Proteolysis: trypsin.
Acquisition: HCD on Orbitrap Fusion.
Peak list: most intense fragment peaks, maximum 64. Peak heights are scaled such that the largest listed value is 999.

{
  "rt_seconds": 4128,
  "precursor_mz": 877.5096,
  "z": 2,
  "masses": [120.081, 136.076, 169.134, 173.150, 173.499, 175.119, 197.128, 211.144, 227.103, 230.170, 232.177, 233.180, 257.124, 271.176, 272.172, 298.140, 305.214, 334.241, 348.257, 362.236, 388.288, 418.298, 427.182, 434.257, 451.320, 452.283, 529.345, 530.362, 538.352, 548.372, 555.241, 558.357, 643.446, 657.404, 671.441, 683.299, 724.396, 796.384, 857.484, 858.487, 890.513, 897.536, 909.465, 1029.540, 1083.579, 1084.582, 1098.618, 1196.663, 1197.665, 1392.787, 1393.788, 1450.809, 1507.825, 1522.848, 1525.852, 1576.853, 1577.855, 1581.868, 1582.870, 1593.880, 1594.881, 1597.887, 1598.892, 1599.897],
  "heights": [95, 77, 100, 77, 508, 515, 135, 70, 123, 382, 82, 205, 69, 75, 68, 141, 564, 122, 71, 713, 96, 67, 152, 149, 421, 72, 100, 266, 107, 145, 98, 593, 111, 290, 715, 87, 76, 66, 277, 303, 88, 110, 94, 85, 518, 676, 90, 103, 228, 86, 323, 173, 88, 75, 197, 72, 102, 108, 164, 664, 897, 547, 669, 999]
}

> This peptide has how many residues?
Length: 13 residues.

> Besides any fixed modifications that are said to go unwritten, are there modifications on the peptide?
Yes. To report: a TMTpro tag on the N-terminus.

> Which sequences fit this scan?
(tmtpro)-GPVLPEAEQQLLR [0.99]

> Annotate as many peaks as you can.
y1 175.12
y2-NH3 271.18
PEA internal 298.14
whole tag 305.21
a1 334.24
b1 362.24
PEAE internal 427.18
y4 529.35
a3 530.36
PEAEQ internal 555.24
b3 558.36
a4 643.45
y5 657.40
b4 671.44
PEAEQQ internal 683.30
y7 857.48
y7+i 858.49
b6 897.54
y9 1083.58
y9+i 1084.58
y10 1196.66
y12 1392.79

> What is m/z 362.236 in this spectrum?
Peak m/z 362.236 -> b1: the first residue (G), charge 1+.